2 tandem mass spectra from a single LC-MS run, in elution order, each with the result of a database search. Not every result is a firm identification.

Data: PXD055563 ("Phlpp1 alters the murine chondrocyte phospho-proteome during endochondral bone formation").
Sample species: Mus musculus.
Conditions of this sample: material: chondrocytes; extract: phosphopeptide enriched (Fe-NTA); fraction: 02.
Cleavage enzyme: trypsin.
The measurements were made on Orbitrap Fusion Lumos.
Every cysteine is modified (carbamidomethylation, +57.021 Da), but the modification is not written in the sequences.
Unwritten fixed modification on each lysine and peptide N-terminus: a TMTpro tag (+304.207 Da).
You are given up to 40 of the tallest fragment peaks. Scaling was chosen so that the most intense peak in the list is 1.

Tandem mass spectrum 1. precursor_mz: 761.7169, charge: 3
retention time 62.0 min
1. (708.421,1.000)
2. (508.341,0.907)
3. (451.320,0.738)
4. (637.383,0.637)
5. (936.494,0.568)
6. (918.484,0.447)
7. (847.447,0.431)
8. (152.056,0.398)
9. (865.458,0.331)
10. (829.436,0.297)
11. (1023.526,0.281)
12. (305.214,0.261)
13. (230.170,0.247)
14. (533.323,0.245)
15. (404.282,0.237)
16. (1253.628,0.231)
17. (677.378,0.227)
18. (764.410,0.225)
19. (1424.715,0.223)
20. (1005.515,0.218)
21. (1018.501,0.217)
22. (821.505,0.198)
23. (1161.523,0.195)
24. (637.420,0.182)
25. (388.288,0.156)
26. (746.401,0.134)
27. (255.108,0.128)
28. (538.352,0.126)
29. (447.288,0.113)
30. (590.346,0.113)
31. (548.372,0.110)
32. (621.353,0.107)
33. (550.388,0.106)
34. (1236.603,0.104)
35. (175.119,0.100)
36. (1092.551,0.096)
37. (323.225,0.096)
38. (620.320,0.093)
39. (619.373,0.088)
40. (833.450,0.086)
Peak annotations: y1 +K (451.320) | y2 +G (508.341) | y3 +E (637.383) | y4 +A (708.421) | y5 +L (821.505) | b1 +V (404.282) | b2 +E (533.323) | b3 +G (590.346) | b4 +S (677.378) | b5 +S (764.410) | b6 +T (865.458) | b7 +A (936.494) | b8 +S (1023.526) | y3-H2O (619.373) | b5-H2O (746.401) | b6-H2O (847.447) | b7-H2O (918.484) | b8-H2O (1005.515) | b9-H2O (1092.551) | b11-H3PO4 (1236.603) | tag ion (305.214)
Proposed sequence: VEGSSTASSGS(ph)QLAEGK (likely, 70%) or VEGSSTASS(ph)GSQLAEGK (long shot, 30%)

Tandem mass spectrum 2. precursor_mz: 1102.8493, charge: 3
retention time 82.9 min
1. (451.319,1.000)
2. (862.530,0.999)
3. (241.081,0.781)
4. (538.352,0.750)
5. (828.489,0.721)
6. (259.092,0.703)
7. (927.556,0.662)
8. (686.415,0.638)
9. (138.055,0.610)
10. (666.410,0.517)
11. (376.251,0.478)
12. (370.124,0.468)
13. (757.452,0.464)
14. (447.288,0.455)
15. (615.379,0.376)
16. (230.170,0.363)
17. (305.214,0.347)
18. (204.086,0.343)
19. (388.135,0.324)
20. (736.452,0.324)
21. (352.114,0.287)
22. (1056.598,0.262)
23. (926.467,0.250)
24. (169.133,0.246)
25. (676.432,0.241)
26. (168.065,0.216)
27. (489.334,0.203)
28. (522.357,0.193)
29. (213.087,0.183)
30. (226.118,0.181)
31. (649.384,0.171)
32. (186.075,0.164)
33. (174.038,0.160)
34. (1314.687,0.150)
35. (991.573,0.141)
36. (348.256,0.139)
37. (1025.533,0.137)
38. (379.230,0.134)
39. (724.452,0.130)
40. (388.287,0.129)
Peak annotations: y1 +K (451.319) | y2 +S (538.352) | y3 +Q (666.410) | y5 +PV (862.530) | y6 +E (991.573) | b1 +A (376.251) | b2 +L (489.334) | b6 (926.467) | b7 +V (1025.533) | y3-NH3 (649.384) | b4-H3PO4 (686.415) | b5-H3PO4 (757.452) | b6-H3PO4 (828.489) | b7-H3PO4 (927.556) | b8-H3PO4 (1056.598) | b10-H3PO4 (1314.687) | a1 (348.256) | int(EE-H2O) (241.081) | int(EE) (259.092) | int(EEE-H2O) (370.124) | int(EEE) (388.135) | tag ion (305.214)
Proposed sequence: ALS(ph)QAAVEEEEEEEEEEEPVQSK (near certain, 99%)
Elemental formula: C123[13C]14H219N28[15N]4O59P | Explained intensity: 69% | Bonds covered: 9 of 22 | Order taken from the database: S3-A6, P19-V20